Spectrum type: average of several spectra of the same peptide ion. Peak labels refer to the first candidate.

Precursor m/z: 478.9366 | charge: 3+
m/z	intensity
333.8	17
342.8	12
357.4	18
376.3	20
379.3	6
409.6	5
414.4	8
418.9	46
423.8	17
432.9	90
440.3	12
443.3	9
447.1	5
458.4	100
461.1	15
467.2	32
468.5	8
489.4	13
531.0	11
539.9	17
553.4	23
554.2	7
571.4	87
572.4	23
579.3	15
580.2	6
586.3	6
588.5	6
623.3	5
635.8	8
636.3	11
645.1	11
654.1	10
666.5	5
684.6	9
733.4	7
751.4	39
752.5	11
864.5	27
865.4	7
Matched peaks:
357.4 → y3 +PIK
458.4 → y4 +T
571.4 → y5 +L
684.6 → y6 +L
342.8 → y6++
654.1 → y12++
379.3 → b4
579.3 → b6 +EA
636.3 → b7 +G
751.4 → b8 +D
376.3 → b8++
864.5 → b9 +L
432.9 → b9++
489.4 → b10++ +L
539.9 → b11++ +T
440.3 → y4-H2O
553.4 → y5-H2O
666.5 → y6-H2O
733.4 → b8-H2O
423.8 → b9-H2O++
531.0 → b11-H2O++
645.1 → b13++ or y12-H2O++
572.4 → y5 iso1
580.2 → b6 iso1
752.5 → b8 iso1
865.4 → b9 iso1
Proposed peptide: GALHEAGDLLTPIK
Conf.: 0.99
Modifications: none
Formula: C64H107N17O20
Calculated monoisotopic mass: 1433.7878 Da
Explained intensity: 77%
Cleavages seen: 8 of 13
Species: Schizosaccharomyces pombe
Order not shown by the fragments: G1-A2, L3-H4, E5-A6, P12-K14

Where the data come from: Origin (species): Schizosaccharomyces pombe. Fragmentation by CID. Fragment tolerance: 0.5 m/z.